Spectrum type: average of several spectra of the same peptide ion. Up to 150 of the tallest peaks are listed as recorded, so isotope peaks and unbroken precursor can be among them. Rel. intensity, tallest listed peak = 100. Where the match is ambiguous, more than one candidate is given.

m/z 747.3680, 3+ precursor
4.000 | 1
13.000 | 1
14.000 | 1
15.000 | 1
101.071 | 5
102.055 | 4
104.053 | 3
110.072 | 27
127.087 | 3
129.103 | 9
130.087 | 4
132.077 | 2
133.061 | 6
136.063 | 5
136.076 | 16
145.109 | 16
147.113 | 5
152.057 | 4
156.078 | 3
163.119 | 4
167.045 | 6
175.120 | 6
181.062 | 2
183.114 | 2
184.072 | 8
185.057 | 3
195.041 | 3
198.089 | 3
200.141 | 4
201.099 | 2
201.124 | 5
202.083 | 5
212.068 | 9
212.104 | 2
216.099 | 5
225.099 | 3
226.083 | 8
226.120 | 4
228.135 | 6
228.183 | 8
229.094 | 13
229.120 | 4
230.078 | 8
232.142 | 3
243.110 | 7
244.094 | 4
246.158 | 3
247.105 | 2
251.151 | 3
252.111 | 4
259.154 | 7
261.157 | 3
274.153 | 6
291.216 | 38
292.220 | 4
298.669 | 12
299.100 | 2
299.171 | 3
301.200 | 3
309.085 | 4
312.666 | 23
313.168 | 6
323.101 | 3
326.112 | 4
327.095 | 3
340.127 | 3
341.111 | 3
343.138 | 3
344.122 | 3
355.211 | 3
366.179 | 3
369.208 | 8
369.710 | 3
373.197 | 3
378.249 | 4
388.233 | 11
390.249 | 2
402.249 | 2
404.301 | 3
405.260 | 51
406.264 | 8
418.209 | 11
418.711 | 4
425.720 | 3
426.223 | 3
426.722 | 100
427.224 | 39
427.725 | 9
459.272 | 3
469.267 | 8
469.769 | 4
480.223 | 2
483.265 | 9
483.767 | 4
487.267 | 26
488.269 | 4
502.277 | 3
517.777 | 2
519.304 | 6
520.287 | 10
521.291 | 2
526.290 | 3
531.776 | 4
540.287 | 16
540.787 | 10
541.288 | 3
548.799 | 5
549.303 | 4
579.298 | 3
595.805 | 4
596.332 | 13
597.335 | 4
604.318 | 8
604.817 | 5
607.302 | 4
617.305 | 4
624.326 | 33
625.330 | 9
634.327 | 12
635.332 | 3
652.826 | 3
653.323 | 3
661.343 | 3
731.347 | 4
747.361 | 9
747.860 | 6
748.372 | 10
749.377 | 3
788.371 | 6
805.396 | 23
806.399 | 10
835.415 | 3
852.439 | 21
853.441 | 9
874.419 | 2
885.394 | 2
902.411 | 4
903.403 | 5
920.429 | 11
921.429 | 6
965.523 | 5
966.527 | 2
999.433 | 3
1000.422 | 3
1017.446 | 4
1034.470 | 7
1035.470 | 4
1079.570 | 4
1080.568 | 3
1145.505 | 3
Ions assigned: 291.216 y1 +K[+144.1021] | 405.260 y2 +N | 520.287 y3 +D | 634.327 y4 +N | 805.396 y6 +GN | 274.153 b1 +[+144.1021]-E | 487.267 b3 +VN | 624.326 b4 +H | 312.666 b4++ | 369.208 b5++ +L | 852.439 b6 +D | 426.722 b6++ | 965.523 b7 +I | 483.265 b7++ | 1079.570 b8 +N | 540.287 b8++ | 604.318 b9++ +Q | 661.343 b10++ +N | 388.233 y2-NH3 | 502.277 y3-H2O | 617.305 y4-NH3 | 731.347 y5-NH3 | 366.179 y5-NH3++ | 788.371 y6-NH3 | 902.411 y7-NH3 | 355.211 b2-H2O | 607.302 b4-NH3 | 835.415 b6-NH3 | 418.209 b6-NH3++ | 531.776 b8-NH3++ | 595.805 b9-NH3++ | 652.826 b10-NH3++ | 246.158 a1 | 459.272 a3 | 596.332 a4 | 747.361 prec+++ | 200.141 IN-CO internal | 201.099 NN-CO internal | 201.124 LD-CO internal | 202.083 ND-CO internal | 228.135 IN internal | 229.094 NN internal | 229.120 LD internal | 230.078 ND internal | 243.110 NQ internal | 251.151 HL internal | 252.111 NH internal | 344.122 NND internal | 480.223 NHLD internal | 101.071 immonium Q | 102.055 immonium E | 110.072 immonium H | 145.109 cleaved tag | 292.220 y1 iso1 | 313.168 b4++ iso1 | 369.710 b5++ iso1 | 406.264 y2 iso1 | 418.711 b6-NH3++ iso1 | 427.224 b6++ iso1 | 427.725 b6++ iso2 | 483.767 b7++ iso1 | 488.269 b3 iso1 | 521.291 y3 iso1 | 540.787 b8++ iso1 | 541.288 b8++ iso2 | 597.335 a4 iso1 | 604.817 b9++ iso1 | 625.330 b4 iso1 | 635.332 y4 iso1 | 653.323 b10-NH3++ iso1 | 806.399 y6 iso1 | 853.441 b6 iso1 | 966.527 b7 iso1 | 1080.568 b8 iso1
Top candidate: [+144.1021]-EVNHLDINQNNGNNDNK[+144.1021]
ID confidence: 0.99
PTMs: an iTRAQ 4-plex tag on the N-terminus and an iTRAQ 4-plex tag on K17
Share of listed intensity explained: 70%

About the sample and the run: Taxonomy: Plasmodium falciparum. Which fragmentation method? HCD.